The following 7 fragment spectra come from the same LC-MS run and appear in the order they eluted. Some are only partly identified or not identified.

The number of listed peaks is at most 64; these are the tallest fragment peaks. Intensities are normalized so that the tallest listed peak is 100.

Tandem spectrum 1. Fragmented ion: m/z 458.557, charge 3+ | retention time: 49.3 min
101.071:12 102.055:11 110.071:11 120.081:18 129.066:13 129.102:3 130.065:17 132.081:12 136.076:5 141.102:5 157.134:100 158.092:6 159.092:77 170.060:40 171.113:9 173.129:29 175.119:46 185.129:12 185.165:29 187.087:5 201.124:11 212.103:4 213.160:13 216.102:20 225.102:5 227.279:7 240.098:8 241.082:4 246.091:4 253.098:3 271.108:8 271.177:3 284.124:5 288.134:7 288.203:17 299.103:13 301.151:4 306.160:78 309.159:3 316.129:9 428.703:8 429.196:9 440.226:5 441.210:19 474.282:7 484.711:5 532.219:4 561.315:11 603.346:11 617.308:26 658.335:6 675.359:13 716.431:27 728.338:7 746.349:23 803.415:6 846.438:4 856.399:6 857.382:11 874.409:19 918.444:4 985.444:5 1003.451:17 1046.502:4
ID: AIWEQELT(-h2o)DMR [toss-up, 45%]; else AIWEQELTD(-h2o)MR [toss-up, 40%]
Peak labels for the first candidate:
101.071 12 immonium Q
102.055 11 immonium E
110.071 11 unknown
120.081 18 unknown
129.066 13 unknown
129.102 3 unknown
130.065 17 unknown
132.081 12 unknown
136.076 5 unknown
141.102 5 unknown
157.134 100 a2
158.092 6 y1-NH3
159.092 77 immonium W
170.060 40 unknown
171.113 9 unknown
173.129 29 unknown
175.119 46 y1
185.129 12 b2
185.165 29 unknown
187.087 5 unknown
201.124 11 unknown
212.103 4 unknown
213.160 13 unknown
216.102 20 unknown
225.102 5 unknown
227.279 7 unknown
240.098 8 unknown
241.082 4 unknown
246.091 4 unknown
253.098 3 unknown
271.108 8 unknown
271.177 3 unknown
284.124 5 unknown
288.134 7 internal WE-CO
288.203 17 unknown
299.103 13 unknown
301.151 4 unknown
306.160 78 y2
309.159 3 y5^2
316.129 9 internal WE
428.703 8 y7-H2O^2
429.196 9 y7-NH3^2
440.226 5 unknown
441.210 19 unknown
474.282 7 unknown
484.711 5 unknown
532.219 4 unknown
561.315 11 unknown
603.346 11 unknown
617.308 26 y5
658.335 6 unknown
675.359 13 unknown
716.431 27 unknown
728.338 7 y6-H2O
746.349 23 y6
803.415 6 unknown
846.438 4 unknown
856.399 6 y7-H2O
857.382 11 y7-NH3
874.409 19 y7
918.444 4 unknown
985.444 5 y8-H2O
1003.451 17 y8
1046.502 4 unknown

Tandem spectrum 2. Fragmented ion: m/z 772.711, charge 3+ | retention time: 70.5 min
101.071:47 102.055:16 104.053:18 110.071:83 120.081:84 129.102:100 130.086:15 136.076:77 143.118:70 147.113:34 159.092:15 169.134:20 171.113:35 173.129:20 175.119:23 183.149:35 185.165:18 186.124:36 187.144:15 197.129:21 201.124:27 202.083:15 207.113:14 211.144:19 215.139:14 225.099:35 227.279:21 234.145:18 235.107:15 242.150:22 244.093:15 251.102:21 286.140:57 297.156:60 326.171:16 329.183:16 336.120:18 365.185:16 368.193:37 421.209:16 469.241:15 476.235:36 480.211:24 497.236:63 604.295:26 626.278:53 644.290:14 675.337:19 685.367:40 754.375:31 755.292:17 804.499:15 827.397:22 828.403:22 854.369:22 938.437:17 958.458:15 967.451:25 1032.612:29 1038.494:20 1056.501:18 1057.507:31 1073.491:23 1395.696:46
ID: IGDYADTGKPLFALVDSHSFY [very likely, 90%]
Peak labels:
101.071 47 unknown
102.055 16 unknown
104.053 18 unknown
110.071 83 immonium H
120.081 84 immonium F
129.102 100 unknown
130.086 15 unknown
136.076 77 immonium Y
143.118 70 a2
147.113 34 unknown
159.092 15 unknown
169.134 20 unknown
171.113 35 b2
173.129 20 unknown
175.119 23 unknown
183.149 35 unknown
185.165 18 unknown
186.124 36 unknown
187.144 15 unknown
197.129 21 unknown
201.124 27 unknown
202.083 15 unknown
207.113 14 unknown
211.144 19 unknown
215.139 14 unknown
225.099 35 unknown
227.279 21 unknown
234.145 18 unknown
235.107 15 unknown
242.150 22 unknown
244.093 15 unknown
251.102 21 unknown
286.140 57 b3
297.156 60 unknown
326.171 16 unknown
329.183 16 unknown
336.120 18 internal GDY
365.185 16 unknown
368.193 37 unknown
421.209 16 unknown
469.241 15 unknown
476.235 36 unknown
480.211 24 unknown
497.236 63 unknown
604.295 26 unknown
626.278 53 unknown
644.290 14 unknown
675.337 19 b13^2
685.367 40 unknown
754.375 31 unknown
755.292 17 y6
804.499 15 unknown
827.397 22 unknown
828.403 22 unknown
854.369 22 y7
938.437 17 unknown
958.458 15 unknown
967.451 25 y8
1032.612 29 unknown
1038.494 20 y9
1056.501 18 unknown
1057.507 31 unknown
1073.491 23 unknown
1395.696 46 y12

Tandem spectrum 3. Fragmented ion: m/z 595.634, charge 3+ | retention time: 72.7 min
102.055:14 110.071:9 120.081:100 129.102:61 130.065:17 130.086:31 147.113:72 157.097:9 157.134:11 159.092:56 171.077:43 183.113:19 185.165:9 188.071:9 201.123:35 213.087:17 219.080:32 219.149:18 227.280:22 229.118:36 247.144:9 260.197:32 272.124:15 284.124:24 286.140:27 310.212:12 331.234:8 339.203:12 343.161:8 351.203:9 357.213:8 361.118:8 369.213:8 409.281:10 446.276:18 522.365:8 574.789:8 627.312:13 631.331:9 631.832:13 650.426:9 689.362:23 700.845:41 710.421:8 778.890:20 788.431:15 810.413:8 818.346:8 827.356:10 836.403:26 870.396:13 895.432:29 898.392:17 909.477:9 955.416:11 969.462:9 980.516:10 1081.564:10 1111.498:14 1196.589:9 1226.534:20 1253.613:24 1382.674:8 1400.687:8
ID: IDGVFGDTAVVNEWLK + a sodium ion in place of a proton (+21.982 Da) (site open) [very likely, 90%]
Peak labels:
102.055 14 unknown
110.071 9 unknown
120.081 100 immonium F
129.102 61 y1-H2O
130.065 17 unknown
130.086 31 y1-NH3
147.113 72 y1
157.097 9 internal GV
157.134 11 unknown
159.092 56 immonium W
171.077 43 unknown
183.113 19 unknown
185.165 9 unknown
188.071 9 unknown
201.123 35 a2
213.087 17 unknown
219.080 32 unknown
219.149 18 internal VF-CO
227.280 22 unknown
229.118 36 b2
247.144 9 internal VF
260.197 32 y2
272.124 15 internal DGV
284.124 24 unknown
286.140 27 b3
310.212 12 unknown
331.234 8 unknown
339.203 12 unknown
343.161 8 unknown
351.203 9 unknown
357.213 8 unknown
361.118 8 unknown
369.213 8 unknown
409.281 10 unknown
446.276 18 y3
522.365 8 unknown
574.789 8 unknown
627.312 13 y11^2
631.331 9 unknown
631.832 13 unknown
650.426 9 unknown
689.362 23 unknown
700.845 41 y12^2
710.421 8 unknown
778.890 20 y14^2
788.431 15 unknown
810.413 8 y6
818.346 8 unknown
827.356 10 unknown
836.403 26 y15^2
870.396 13 unknown
895.432 29 unknown
898.392 17 unknown
909.477 9 y7
955.416 11 unknown
969.462 9 unknown
980.516 10 y8
1081.564 10 y9
1111.498 14 unknown
1196.589 9 y10
1226.534 20 unknown
1253.613 24 y11
1382.674 8 y12-H2O
1400.687 8 y12

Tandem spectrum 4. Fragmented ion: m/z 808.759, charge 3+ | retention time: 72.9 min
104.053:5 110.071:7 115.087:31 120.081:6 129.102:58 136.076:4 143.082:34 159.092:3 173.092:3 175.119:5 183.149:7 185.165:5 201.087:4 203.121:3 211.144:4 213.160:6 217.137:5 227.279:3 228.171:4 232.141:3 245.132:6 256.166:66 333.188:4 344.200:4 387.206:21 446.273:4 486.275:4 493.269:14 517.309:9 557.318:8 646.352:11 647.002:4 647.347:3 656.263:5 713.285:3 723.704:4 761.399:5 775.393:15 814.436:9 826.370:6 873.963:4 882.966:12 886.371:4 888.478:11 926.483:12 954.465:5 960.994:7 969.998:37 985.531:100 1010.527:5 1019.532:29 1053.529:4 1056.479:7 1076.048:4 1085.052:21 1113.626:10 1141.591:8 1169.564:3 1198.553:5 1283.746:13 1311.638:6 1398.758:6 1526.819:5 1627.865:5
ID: (carb)-VLMVSSHTQDGLKPLEEALTGR [very likely, 85%]
Peak labels:
104.053 5 immonium M
110.071 7 immonium H
115.087 31 a1
120.081 6 unknown
129.102 58 unknown
136.076 4 unknown
143.082 34 b1
159.092 3 unknown
173.092 3 internal EA-CO
175.119 5 y1
183.149 7 internal PL-CO
185.165 5 unknown
201.087 4 internal EA
203.121 3 unknown
211.144 4 internal PL
213.160 6 unknown
217.137 5 internal LM-CO
227.279 3 unknown
228.171 4 a2
232.141 3 y2
245.132 6 internal LM
256.166 66 b2
333.188 4 y3
344.200 4 internal LMV
387.206 21 b3
446.273 4 y4
486.275 4 b4
493.269 14 y9^2
517.309 9 y5
557.318 8 y10^2
646.352 11 y6
647.002 4 unknown
647.347 3 unknown
656.263 5 unknown
713.285 3 unknown
723.704 4 y20^3
761.399 5 y21^3
775.393 15 y7
814.436 9 y15^2
826.370 6 unknown
873.963 4 y16-H2O^2
882.966 12 y16^2
886.371 4 unknown
888.478 11 y8
926.483 12 y17^2
954.465 5 unknown
960.994 7 y18-H2O^2
969.998 37 y18^2
985.531 100 y9
1010.527 5 y19-H2O^2
1019.532 29 y19^2
1053.529 4 unknown
1056.479 7 unknown
1076.048 4 y20-H2O^2
1085.052 21 y20^2
1113.626 10 y10
1141.591 8 y21^2
1169.564 3 unknown
1198.553 5 b11
1283.746 13 unknown
1311.638 6 b12
1398.758 6 y13
1526.819 5 y14
1627.865 5 y15

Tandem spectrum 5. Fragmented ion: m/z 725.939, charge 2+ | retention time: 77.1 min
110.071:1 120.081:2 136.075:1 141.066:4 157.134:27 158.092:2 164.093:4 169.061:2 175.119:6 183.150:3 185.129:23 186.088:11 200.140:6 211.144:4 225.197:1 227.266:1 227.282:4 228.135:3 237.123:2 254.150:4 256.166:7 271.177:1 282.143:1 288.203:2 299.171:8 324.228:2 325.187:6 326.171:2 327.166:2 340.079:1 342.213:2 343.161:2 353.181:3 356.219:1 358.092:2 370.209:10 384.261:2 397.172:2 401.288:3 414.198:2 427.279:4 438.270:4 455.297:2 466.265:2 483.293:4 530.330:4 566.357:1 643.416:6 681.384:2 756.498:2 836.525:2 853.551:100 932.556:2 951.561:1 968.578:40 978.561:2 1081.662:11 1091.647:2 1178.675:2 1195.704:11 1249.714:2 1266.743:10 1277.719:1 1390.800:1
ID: ALANIDPIIELIR [near certain, 99%]
Peak labels:
110.071 1 unknown
120.081 2 unknown
136.075 1 unknown
141.066 4 unknown
157.134 27 a2
158.092 2 y1-NH3
164.093 4 unknown
169.061 2 unknown
175.119 6 y1
183.150 3 internal PI-CO
185.129 23 b2
186.088 11 internal AN
200.140 6 internal NI-CO
211.144 4 internal PI
225.197 1 unknown
227.266 1 unknown
227.282 4 unknown
228.135 3 internal NI
237.123 2 unknown
254.150 4 unknown
256.166 7 b3
271.177 1 y2-NH3
282.143 1 unknown
288.203 2 y2
299.171 8 internal LAN
324.228 2 internal PII
325.187 6 unknown
326.171 2 internal IDP
327.166 2 unknown
340.079 1 unknown
342.213 2 a4
343.161 2 internal NID
353.181 3 b4-NH3
356.219 1 internal IIE
358.092 2 unknown
370.209 10 b4
384.261 2 y3-NH3
397.172 2 unknown
401.288 3 y3
414.198 2 internal ANID
427.279 4 y7^2
438.270 4 unknown
455.297 2 a5
466.265 2 b5-NH3
483.293 4 b5
530.330 4 y4
566.357 1 internal PIIEL
643.416 6 y5
681.384 2 unknown
756.498 2 y6
836.525 2 y7-NH3
853.551 100 y7
932.556 2 unknown
951.561 1 y8-NH3
968.578 40 y8
978.561 2 unknown
1081.662 11 y9
1091.647 2 unknown
1178.675 2 y10-NH3
1195.704 11 y10
1249.714 2 y11-NH3
1266.743 10 y11
1277.719 1 unknown
1390.800 1 unknown

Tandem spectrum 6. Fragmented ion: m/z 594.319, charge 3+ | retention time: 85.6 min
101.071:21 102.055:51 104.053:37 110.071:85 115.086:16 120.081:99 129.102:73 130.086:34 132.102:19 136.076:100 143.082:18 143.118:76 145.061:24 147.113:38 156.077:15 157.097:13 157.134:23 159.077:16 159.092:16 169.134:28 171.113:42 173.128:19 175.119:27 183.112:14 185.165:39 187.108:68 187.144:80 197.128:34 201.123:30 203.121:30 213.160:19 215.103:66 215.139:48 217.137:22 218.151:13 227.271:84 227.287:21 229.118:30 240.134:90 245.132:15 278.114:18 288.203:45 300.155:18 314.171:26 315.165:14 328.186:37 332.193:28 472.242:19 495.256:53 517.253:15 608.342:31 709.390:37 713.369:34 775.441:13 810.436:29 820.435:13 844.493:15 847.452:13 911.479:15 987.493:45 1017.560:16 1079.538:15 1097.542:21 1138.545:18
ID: (carb)-TIVDVLDATTTLYNAK [toss-up, 55%]
Peak labels:
101.071 21 unknown
102.055 51 unknown
104.053 37 unknown
110.071 85 unknown
115.086 16 unknown
120.081 99 unknown
129.102 73 y1-H2O
130.086 34 y1-NH3
132.102 19 unknown
136.076 100 immonium Y
143.082 18 unknown
143.118 76 unknown
145.061 24 b1
147.113 38 y1
156.077 15 unknown
157.097 13 unknown
157.134 23 unknown
159.077 16 unknown
159.092 16 unknown
169.134 28 unknown
171.113 42 unknown
173.128 19 unknown
175.119 27 unknown
183.112 14 unknown
185.165 39 unknown
187.108 68 unknown
187.144 80 unknown
197.128 34 unknown
201.123 30 y2-NH3
203.121 30 unknown
213.160 19 unknown
215.103 66 unknown
215.139 48 unknown
217.137 22 unknown
218.151 13 y2
227.271 84 unknown
227.287 21 unknown
229.118 30 unknown
240.134 90 b2-H2O
245.132 15 unknown
278.114 18 unknown
288.203 45 unknown
300.155 18 internal LDA
314.171 26 internal VDV
315.165 14 y3-NH3
328.186 37 internal IVD
332.193 28 y3
472.242 19 b4
495.256 53 y4
517.253 15 unknown
608.342 31 y5
709.390 37 y6
713.369 34 unknown
775.441 13 unknown
810.436 29 y7
820.435 13 unknown
844.493 15 unknown
847.452 13 unknown
911.479 15 y8
987.493 45 unknown
1017.560 16 unknown
1079.538 15 y10-H2O
1097.542 21 y10
1138.545 18 unknown

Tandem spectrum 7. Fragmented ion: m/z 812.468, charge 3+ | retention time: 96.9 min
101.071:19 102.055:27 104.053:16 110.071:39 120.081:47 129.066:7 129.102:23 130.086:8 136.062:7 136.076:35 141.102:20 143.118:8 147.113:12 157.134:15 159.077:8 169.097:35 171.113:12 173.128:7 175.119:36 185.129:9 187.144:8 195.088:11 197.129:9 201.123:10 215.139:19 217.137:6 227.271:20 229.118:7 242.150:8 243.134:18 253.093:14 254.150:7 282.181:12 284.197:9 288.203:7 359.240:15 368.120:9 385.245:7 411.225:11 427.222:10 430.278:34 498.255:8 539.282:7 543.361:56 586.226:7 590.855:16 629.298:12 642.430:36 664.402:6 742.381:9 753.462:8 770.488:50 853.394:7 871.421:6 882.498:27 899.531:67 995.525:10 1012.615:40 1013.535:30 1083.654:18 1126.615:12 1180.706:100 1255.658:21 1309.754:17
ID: IGLTPTVEAMIEPALEQVLAALR [very likely, 90%]
Peak labels:
101.071 19 immonium Q
102.055 27 immonium E
104.053 16 immonium M
110.071 39 unknown
120.081 47 unknown
129.066 7 unknown
129.102 23 unknown
130.086 8 unknown
136.062 7 unknown
136.076 35 unknown
141.102 20 internal PA-CO
143.118 8 a2
147.113 12 unknown
157.134 15 internal AL-CO
159.077 8 unknown
169.097 35 internal PA
171.113 12 b2
173.128 7 internal TV-CO
175.119 36 y1
185.129 9 internal AL
187.144 8 internal LT-CO
195.088 11 unknown
197.129 9 internal LT-H2O
201.123 10 internal TV
215.139 19 internal LT
217.137 6 unknown
227.271 20 unknown
229.118 7 internal VE
242.150 8 unknown
243.134 18 internal IE
253.093 14 unknown
254.150 7 unknown
282.181 12 internal PAL
284.197 9 b3
288.203 7 y2
359.240 15 y3
368.120 9 unknown
385.245 7 b4
411.225 11 internal IEPA
427.222 10 internal PTVE
430.278 34 y4
498.255 8 internal PTVEA
539.282 7 internal PALEQ
543.361 56 y5
586.226 7 unknown
590.855 16 y11^2
629.298 12 internal PTVEAM
642.430 36 y6
664.402 6 b7-H2O
742.381 9 unknown
753.462 8 y7-NH3
770.488 50 y7
853.394 7 unknown
871.421 6 unknown
882.498 27 b9
899.531 67 y8
995.525 10 b10-H2O
1012.615 40 y9
1013.535 30 b10
1083.654 18 y10
1126.615 12 b11
1180.706 100 y11
1255.658 21 b12
1309.754 17 y12

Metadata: Proteins were proteolysed with trypsin. MS2 fragmentation method: HCD.